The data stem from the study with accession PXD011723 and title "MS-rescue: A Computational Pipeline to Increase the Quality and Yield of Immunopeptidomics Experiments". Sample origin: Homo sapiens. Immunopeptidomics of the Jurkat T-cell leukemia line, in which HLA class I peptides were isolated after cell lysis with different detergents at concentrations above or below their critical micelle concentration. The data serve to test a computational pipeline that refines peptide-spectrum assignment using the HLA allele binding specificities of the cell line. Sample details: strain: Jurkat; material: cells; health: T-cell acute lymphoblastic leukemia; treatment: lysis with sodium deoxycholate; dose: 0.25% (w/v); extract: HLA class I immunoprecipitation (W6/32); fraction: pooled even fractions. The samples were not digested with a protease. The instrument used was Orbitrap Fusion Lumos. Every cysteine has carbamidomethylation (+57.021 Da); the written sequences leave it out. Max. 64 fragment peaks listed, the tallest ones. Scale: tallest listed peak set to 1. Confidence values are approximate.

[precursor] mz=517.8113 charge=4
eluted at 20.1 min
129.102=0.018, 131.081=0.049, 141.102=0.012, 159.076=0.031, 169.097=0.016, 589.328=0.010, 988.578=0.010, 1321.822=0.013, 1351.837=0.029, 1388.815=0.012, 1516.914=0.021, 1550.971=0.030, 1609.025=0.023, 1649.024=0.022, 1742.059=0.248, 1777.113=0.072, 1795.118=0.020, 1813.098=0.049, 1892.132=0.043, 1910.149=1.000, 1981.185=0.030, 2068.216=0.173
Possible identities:
1) SAPAPKKGSKKAVTKAQKKD - highly likely, 90%
Modified residues: none
Molecular formula: C90H162N28O27
Calculated mass: 2067.2164 Da
Precursor mass error: -0.2 ppm
Share of listed intensity explained: 88%
Bonds covered: 8 of 19
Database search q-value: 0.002
Ion assignments: 589.33 -> y5, 988.58 -> y9, 1388.82 -> y13, 1516.91 -> y14, 1742.06 -> y16, 1813.10 -> y17, 1910.15 -> y18, 1981.19 -> y19, 159.08 -> b2, 1892.13 -> y18-H2O, 131.08 -> a2, 2068.22 -> parent, 141.10 -> int(AP-CO), 169.10 -> int(AP)